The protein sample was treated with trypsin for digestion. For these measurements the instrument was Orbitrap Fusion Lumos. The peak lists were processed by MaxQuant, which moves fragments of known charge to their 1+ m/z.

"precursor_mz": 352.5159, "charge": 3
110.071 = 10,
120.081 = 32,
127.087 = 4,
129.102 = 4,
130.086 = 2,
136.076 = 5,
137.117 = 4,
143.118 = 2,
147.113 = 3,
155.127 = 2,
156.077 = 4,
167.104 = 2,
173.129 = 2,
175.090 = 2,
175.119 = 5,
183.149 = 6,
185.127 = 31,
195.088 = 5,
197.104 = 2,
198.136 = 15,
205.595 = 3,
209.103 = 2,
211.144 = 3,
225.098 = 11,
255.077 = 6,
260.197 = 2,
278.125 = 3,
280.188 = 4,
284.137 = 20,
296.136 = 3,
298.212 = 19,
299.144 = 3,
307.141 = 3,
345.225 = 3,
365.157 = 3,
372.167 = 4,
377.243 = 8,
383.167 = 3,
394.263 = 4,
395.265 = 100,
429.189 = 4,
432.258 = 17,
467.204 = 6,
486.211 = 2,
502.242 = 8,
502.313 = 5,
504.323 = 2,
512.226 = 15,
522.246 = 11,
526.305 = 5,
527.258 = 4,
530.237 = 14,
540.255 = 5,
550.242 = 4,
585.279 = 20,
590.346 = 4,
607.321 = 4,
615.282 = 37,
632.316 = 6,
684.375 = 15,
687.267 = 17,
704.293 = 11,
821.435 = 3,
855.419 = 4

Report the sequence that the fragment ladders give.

A neutral mass of 1054.526 Da follows from the precursor at m/z 352.5159 with charge 3+.

y series, reading in from the C-terminus, initial value water plus a proton (19.018):
y1 185.127: +166.109 = R(+10.01)
y2 298.212: +113.085 = L/I
y3 395.265: +97.053 = P
y4 526.305: +131.040 = M
y6 684.375: +158.070 = a gap that fits A + S, or G + T (order open)
y7 821.435: +137.060 = H
How far from the last y ion to MH+? 234.10 = a gap that fits A + Y, or F + S, or H + P (order open)

The b series goes from the N-terminus, and its starting value is a proton (1.007):
b? 372.167: +371.160 = a gap, left open
b? 429.189: +57.022 = G
b? 530.237: +101.048 = T

These steps get as far as {234.10}HGTMPLR(+10.01), leaving the gaps open. Any L could be I.

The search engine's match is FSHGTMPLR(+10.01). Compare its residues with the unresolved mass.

FS accounts for the 234.10 gap (calc. 234.100).
Total: 1054.526 Da calculated, 1054.526 Da from the precursor.

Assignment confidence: 0.99
Annotated peaks: 110.07 imm H | 120.08 imm F | 183.15 int(PL-CO) | 185.13 y(1) | 195.09 int(HG) | 197.10 int(SH-CO) | 198.14 y(3)(2+) | 211.14 int(PL) | 225.10 int(SH) | 278.13 int(HGT-H2O) | 296.14 int(HGT) | 298.21 y(2) | 372.17 b(3) | 383.17 int(SHGT) | 395.27 y(3) | 429.19 b(4) | 502.24 a(5) | 512.23 b(5)-H2O | 526.31 y(4) | 530.24 b(5) | 684.38 y(6) | 821.44 y(7)